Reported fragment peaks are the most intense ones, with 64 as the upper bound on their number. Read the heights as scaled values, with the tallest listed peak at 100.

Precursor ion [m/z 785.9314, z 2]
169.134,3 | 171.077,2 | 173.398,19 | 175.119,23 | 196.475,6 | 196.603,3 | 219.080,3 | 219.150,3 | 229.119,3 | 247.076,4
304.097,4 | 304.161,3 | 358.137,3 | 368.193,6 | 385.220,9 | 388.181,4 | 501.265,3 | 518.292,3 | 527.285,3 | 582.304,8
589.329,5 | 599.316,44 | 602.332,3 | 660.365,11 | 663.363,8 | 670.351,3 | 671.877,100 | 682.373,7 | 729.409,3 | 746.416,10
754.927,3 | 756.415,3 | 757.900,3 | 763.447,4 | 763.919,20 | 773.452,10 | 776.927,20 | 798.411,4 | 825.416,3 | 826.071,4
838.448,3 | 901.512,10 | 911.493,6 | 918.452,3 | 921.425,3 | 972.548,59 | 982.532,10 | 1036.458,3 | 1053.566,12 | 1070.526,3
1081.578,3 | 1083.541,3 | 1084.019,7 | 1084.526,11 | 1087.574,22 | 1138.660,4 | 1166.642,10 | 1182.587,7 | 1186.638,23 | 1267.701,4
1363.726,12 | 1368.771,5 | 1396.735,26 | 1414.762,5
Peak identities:
- y1, 175.119
- y2, 304.161
- y4, 518.292
- y5, 589.329
- y6, 660.365
- y7, 773.452
- y8, 901.512
- y9, 972.548
- y10, 1087.574
- y11, 1186.638
- y12^2, 671.877
- b2, 229.119
- b3, 385.220
- b5, 599.316
- b6, 670.351
- b7, 798.411
- b8, 911.493
- b9, 982.532
- b10, 1053.566
- b10^2, 527.285
- b11, 1166.642
- b12, 1267.701
- b13, 1396.735
- y3-NH3, 388.181
- y4-NH3, 501.265
- y7-NH3, 756.415
- y12-NH3^2, 663.363
- b3-NH3, 368.193
- a11, 1138.660
- p-H2O^2, 776.927
Top hit: LDRVDAQIAALTER
Estimated probability: 99%
Mods: none
Chemical formula: C66H115N21O23
Monoisotopic mass: 1569.8475 Da
Matched intensity: 71%
Bonds covered: 12 of 13
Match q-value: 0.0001
Protein: Chromosome partition protein Smc (smc2, A0A0D8FWG2)

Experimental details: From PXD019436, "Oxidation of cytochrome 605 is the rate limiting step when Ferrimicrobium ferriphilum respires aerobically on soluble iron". Source species: Ferrimicrobium acidiphilum DSM 19497. Sample details: run type: fraction series; strain: DSM 19497; material: cells; fraction: basic reverse phase fraction 09. Proteolysis: trypsin. MS instrument: Orbitrap Fusion | fragmentation: HCD.